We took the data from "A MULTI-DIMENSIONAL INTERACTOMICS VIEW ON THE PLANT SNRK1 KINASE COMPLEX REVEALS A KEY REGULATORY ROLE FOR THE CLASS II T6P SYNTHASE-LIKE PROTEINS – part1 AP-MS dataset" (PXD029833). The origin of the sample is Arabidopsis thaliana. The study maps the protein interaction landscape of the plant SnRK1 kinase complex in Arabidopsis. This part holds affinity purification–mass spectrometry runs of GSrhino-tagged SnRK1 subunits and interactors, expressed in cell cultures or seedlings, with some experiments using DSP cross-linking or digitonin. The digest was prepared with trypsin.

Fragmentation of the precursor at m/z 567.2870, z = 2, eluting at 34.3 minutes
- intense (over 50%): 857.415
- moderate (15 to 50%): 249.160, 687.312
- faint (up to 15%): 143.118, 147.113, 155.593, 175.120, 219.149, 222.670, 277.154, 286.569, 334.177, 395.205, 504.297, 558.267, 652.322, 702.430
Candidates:
- YIGLEYYGR: 0.99
Theoretical neutral mass: 1132.5553 Da; Intensity explained: 86%; Neutral mass: 1132.559 Da; Peptide ends: one end was not made by the enzyme
What each peak is: {"175.12": "y1", "249.16": "a2", "277.15": "b2", "334.18": "b3", "395.21": "y3", "558.27": "y4", "687.31": "y5", "857.42": "y7"}